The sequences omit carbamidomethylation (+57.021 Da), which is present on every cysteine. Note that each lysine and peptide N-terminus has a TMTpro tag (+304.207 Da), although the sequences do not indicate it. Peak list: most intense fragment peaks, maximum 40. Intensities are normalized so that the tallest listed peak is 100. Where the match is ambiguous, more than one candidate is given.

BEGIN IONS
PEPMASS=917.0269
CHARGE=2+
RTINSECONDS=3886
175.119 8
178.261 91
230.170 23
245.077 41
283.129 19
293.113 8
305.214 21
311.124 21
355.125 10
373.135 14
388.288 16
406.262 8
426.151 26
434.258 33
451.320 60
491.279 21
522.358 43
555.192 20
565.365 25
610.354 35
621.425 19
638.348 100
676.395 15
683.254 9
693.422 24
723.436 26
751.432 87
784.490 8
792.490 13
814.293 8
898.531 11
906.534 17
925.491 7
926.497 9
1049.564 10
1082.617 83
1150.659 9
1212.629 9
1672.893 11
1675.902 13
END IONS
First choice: EGFIPSNYVAK (0.99)
Theoretical neutral mass: 1832.0329 Da
Precursor error: +3.4 ppm
Share of listed intensity explained: 56%
Bonds covered: 9 of 10
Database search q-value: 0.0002
Protein match: Tyrosine-protein kinase Lyn (Lyn, P25911)
Residues: 110-120
What each peak is: {"305.21": "tag ion", "406.26": "a1", "434.26": "b1", "451.32": "y1", "491.28": "b2", "522.36": "y2", "610.35": "a3", "621.43": "y3", "638.35": "b3", "723.44": "a4", "751.43": "b4", "784.49": "y4", "898.53": "y5", "1049.56": "b7", "1082.62": "y7", "1212.63": "b8"}

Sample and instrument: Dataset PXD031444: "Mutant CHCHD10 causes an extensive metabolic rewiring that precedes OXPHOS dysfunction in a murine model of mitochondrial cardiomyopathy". The origin of the sample is Mus musculus. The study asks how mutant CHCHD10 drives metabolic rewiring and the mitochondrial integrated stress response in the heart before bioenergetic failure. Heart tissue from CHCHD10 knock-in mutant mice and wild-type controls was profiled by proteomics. Sample details: material: heart. Protein digestion was performed with trypsin. Spectra were recorded on Orbitrap Fusion Lumos using HCD fragmentation.